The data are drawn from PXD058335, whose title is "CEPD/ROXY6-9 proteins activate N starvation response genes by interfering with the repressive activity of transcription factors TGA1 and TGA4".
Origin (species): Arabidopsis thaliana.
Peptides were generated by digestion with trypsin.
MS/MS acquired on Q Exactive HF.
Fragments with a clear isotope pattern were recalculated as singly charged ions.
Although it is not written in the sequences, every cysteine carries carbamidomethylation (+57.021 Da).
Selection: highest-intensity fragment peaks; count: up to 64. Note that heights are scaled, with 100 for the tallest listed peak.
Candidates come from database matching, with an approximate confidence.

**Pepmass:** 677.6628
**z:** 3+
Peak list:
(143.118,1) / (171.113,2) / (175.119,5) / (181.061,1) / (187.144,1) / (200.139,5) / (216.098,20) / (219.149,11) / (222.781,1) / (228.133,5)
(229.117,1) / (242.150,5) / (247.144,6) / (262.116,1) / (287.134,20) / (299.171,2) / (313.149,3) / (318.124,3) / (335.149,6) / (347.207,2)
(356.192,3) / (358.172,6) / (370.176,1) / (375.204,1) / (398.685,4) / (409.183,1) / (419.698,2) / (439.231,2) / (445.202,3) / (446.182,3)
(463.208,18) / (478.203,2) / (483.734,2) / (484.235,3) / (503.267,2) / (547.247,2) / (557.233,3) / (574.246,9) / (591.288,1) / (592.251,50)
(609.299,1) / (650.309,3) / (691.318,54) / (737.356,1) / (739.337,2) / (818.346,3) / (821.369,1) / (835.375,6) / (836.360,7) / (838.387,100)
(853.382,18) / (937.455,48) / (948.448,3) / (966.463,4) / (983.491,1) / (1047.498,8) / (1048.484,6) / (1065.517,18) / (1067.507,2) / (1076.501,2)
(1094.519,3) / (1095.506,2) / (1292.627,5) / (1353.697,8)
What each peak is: 175.12 y1 +R; 335.15 y2 +C; 463.21 y3 +Q; 592.25 y4 +E; 691.32 y5 +V; 838.39 y6 +F; 419.70 y6^2+; 937.46 y7 +V; 1065.52 y8 +Q; 1292.63 y11 +GGL; 216.10 b2 +TN; 287.13 b3 +A; 358.17 b4 +A; 445.20 b5 +S; 739.34 b7 +FF; 853.38 b9 +GG; 966.46 b10 +L; 1094.52 b11 +Q; 318.12 y2-17; 446.18 y3-17; 574.25 y4-18; 821.37 y6-17; 1047.50 y8-18; 1048.48 y8-17; 609.30 y10-18^2+; 835.38 b9-18; 836.36 b9-17; 948.45 b10-18; 1076.50 b11-18; 143.12 internal-GL-28; 171.11 internal-GL; 200.14 internal-QV-28; 219.15 internal-VF-28; 228.13 internal-QV; 229.12 internal-VE; 242.15 internal-LQ; 247.14 internal-VF; 262.12 internal-FGG; 299.17 internal-GLQ; 356.19 internal-GGLQ; 375.20 internal-QVF; 409.18 internal-FFGG
Proposed peptide: TNAASFFGGLQVFVEQCR
Estimated probability: 0.99
Intensity explained: 90%
Cleavages seen: 14 of 17
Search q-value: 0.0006
Neutral mass: 2029.967 Da
Residues the ladder does not order: T1-N2